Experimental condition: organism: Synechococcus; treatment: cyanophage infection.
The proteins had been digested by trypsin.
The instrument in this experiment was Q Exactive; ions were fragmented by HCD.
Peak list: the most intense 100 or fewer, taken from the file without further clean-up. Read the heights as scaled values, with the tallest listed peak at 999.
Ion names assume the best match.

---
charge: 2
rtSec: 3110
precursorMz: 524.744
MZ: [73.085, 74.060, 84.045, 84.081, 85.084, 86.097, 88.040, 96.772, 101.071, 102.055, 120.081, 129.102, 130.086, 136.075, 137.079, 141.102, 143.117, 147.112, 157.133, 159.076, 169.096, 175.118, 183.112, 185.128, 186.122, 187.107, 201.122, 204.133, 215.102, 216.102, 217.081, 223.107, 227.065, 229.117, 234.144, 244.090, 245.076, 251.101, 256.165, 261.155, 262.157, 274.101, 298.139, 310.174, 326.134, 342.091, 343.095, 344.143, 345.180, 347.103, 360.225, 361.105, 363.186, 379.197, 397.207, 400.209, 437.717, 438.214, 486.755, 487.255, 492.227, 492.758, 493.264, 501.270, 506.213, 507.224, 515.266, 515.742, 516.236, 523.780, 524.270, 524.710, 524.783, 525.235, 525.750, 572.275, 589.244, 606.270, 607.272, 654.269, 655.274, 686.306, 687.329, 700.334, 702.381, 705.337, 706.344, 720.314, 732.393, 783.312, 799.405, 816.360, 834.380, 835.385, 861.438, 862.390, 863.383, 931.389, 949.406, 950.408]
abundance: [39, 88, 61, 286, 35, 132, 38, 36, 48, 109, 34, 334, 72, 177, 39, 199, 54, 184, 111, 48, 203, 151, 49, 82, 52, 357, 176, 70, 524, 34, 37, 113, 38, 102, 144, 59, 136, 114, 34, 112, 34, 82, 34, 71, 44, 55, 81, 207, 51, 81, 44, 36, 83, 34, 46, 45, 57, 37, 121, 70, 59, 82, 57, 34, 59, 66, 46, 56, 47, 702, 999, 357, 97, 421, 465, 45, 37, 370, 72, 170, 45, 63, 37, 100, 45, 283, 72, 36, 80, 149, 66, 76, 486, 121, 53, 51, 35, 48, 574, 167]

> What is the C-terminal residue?
K = lysine.

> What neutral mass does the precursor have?
Subtract 1.00728 from the m/z and multiply the result by 2: 1047.473 Da.

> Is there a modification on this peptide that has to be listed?
Nope.

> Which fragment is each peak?
y8 at 949.406, b2 at 215.102, y7 at 834.380, y5 at 606.270, a2 at 187.107, y1-H2O at 129.102, immonium K-NH3 at 84.081, y6 at 705.337, b3 at 344.143, y1 at 147.112, y8 iso1 at 950.408, y2 at 234.144, y7 iso1 at 835.385, immonium E at 102.055, y3 at 363.186, y5 iso1 at 607.272, y1-NH3 at 130.086, y6 iso1 at 706.344, immonium E-H2O at 84.045, y4 at 492.227, y8-H2O at 931.389, b3-H2O at 326.134, immonium D at 88.040, y6-H2O at 687.329, y5-NH3 at 589.244, immonium K-NH3 iso1 at 85.084

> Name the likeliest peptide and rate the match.
VDEVNEESK (firm, 99%)

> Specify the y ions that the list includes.
y1, y2, y3, y4, y5, y6, y7 and y8.